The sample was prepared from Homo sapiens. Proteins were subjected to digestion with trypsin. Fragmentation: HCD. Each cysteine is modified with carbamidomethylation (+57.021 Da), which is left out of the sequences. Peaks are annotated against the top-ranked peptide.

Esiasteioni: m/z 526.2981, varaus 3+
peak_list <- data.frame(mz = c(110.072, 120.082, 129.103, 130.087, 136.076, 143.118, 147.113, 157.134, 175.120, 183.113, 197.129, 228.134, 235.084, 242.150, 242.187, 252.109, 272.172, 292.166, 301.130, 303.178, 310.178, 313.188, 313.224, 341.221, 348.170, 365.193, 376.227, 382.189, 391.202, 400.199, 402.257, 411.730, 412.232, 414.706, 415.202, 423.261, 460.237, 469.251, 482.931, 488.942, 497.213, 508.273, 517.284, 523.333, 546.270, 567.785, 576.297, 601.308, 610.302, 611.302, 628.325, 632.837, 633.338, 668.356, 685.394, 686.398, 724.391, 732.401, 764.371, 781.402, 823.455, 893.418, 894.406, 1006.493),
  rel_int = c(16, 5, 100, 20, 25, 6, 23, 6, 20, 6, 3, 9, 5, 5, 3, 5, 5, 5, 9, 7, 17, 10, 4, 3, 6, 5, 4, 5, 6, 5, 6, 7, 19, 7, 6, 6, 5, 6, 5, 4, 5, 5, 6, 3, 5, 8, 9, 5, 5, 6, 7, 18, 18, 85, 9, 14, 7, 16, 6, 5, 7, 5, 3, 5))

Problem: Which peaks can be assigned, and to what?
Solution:
* 175.120 = y(1) +R
* 402.257 = y(3) +AR
* 781.402 = y(6) +YSE
* 391.202 = y(6)^2+
* 576.297 = y(9)^2+ +QLE
* 632.837 = y(10)^2+ +I
* 668.356 = y(11)^2+ +A
* 732.401 = y(12)^2+ +K
* 242.187 = b(2) +IK
* 313.224 = b(3) +A
* 601.308 = y(5)-NH3
* 764.371 = y(6)-NH3
* 893.418 = y(7)-NH3
* 1006.493 = y(8)-NH3
* 567.785 = y(9)-NH3^2+
* 313.188 = internal-AIQ
* 136.076 = imm Y
* 633.338 = y(10)^2+ isotope

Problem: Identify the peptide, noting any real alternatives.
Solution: IKAIQLEYSEARR
ID confidence: 99%